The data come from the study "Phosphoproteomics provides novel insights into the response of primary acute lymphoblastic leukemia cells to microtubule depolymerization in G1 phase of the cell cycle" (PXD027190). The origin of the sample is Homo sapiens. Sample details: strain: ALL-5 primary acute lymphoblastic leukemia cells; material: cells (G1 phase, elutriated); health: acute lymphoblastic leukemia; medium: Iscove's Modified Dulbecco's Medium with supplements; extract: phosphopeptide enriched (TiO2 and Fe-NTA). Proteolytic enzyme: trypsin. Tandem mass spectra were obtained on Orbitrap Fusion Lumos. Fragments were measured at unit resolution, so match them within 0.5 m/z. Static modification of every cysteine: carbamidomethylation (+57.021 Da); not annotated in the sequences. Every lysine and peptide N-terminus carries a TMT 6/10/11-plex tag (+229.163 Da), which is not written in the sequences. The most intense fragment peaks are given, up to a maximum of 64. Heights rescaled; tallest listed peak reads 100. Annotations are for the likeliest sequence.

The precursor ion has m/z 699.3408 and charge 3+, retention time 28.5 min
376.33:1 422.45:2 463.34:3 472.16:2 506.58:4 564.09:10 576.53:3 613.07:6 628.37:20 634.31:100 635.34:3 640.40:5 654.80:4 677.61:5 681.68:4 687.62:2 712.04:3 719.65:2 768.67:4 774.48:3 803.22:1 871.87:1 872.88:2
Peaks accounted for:
* 376.33 = y1 +K
* 463.34 = y2 +S
* 576.53 = y3 +L
* 687.62 = b5
* 422.45 = b6(2+) +R
* 472.16 = b7(2+) +V
* 613.07 = b9(2+) +S[Phospho]D
* 677.61 = b10(2+) +E
* 774.48 = y5-98
* 506.58 = b8-98(2+)
* 564.09 = b9-98(2+)
* 628.37 = b10-98(2+)
* 712.04 = b11-98(2+)
* 768.67 = b12-98(2+)
Top candidate: EGALSRVS[Phospho]DES[Phospho]LSK [moderate, 75%] or EGALS[Phospho]RVSDES[Phospho]LSK [very low, 20%]
The site of the modification is ambiguous.
Protein's organism: Homo sapiens